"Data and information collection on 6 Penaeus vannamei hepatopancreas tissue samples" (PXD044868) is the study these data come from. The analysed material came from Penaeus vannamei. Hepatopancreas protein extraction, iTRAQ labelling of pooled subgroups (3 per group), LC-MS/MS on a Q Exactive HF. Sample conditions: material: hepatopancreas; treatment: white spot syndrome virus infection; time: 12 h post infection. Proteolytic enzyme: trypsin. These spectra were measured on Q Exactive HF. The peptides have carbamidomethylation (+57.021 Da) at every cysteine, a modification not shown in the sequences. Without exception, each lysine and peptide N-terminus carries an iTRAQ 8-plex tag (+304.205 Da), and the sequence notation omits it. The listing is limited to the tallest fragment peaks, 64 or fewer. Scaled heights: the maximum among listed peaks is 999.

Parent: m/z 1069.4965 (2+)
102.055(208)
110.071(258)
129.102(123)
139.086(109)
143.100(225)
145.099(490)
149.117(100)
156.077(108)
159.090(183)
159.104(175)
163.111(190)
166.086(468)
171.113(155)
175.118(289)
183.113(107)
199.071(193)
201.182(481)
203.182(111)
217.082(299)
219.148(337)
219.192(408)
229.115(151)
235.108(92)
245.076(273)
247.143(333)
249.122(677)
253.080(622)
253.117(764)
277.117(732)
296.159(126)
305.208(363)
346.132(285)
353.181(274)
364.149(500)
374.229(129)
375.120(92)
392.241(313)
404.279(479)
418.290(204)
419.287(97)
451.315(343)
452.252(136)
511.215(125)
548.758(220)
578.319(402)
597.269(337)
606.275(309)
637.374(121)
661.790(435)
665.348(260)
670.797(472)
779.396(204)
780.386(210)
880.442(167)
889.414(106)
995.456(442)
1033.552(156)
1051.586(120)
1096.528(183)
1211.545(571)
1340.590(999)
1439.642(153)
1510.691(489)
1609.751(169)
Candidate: SWSNTDTDEVAVFESF, 99%
Elemental formula: C88[13C]7H136N21[15N]O34; Theoretical neutral mass: 2136.9794 Da; Precursor error: -0.5 ppm; Intensity explained: 37%; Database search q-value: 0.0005; Taxon: Penaeus vannamei; Peptide ends: one end was not made by the enzyme; Order not shown by the fragments: F13-E14
Fragment annotation: 102.055: imm. E | 159.090: imm. W | 166.086: y1 | 235.108: y2-H2O | 253.117: y2 | 364.149: y3-H2O | 392.241: b1 | 511.215: y4-H2O | 578.319: b2 | 665.348: b3 | 779.396: b4 | 780.386: y7-H2O | 880.442: b5 | 995.456: b6 | 1096.528: b7 | 1211.545: b8 | 1340.590: b9 | 1439.642: b10 | 1510.691: b11 | 1609.751: b12